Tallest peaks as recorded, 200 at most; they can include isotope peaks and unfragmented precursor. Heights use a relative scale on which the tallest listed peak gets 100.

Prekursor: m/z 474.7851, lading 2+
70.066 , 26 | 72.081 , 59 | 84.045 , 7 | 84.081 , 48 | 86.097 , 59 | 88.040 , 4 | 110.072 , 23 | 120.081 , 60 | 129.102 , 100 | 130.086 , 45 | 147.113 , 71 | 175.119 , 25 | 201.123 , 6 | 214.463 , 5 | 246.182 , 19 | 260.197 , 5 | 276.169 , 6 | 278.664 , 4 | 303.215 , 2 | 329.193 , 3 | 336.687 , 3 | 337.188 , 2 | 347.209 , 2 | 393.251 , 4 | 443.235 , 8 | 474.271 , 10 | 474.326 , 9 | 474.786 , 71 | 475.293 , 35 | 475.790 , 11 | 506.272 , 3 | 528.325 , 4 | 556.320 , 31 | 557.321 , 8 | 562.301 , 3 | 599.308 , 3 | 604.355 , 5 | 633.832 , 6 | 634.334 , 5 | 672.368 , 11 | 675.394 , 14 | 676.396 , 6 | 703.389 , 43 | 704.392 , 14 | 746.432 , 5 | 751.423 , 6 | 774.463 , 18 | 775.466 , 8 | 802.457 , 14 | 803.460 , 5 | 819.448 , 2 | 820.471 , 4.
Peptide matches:
1) RAQSLFVK 0.90
Chemical formula: C43H73N13O11
Monoisotopic mass: 947.5553 Da
Backbone bonds with an ion: 4 of 7
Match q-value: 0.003
Protein: Dedicator of cytokinesis protein 11 (Dock11, A2AF47)
Residues: 95-102
Species: Mus musculus
Precursor neutral mass: 947.556 Da
Order not shown by the fragments: R1-S4
Fragment annotation:
- 147.113: y1+
- 246.182: y2+
- 393.251: y3+
- 443.235: b4+
- 556.320: b5+
- 278.664: b5++
- 703.389: b6+
- 802.457: b7+
- 129.102: y1-H2O+
- 130.086: y1-NH3+
- 528.325: a5+
- 675.394: a6+
- 774.463: a7+
- 474.786: precursor++
- 201.123: internal SL
- 72.081: imm. V
- 84.045: imm. Q-NH3
- 84.081: imm. K-NH3
- 86.097: imm. L/I
- 120.081: imm. F
- 557.321: b5+ isotope
- 676.396: a6+ isotope
- 704.392: b6+ isotope
- 775.466: a7+ isotope
- 803.460: b7+ isotope

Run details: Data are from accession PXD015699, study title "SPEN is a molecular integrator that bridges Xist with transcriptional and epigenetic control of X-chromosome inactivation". Organism of origin: Mus musculus. Nuclear extracts from 50 million cells, sonication and Benzonase digestion, overnight GFP-trap magnetic agarose immunoprecipitation, five washes. Conditions of this sample: material: nuclear extract; extract: GFP-trap immunoprecipitate. Digestion enzyme: trypsin. Measured on Q Exactive HF-X (HCD).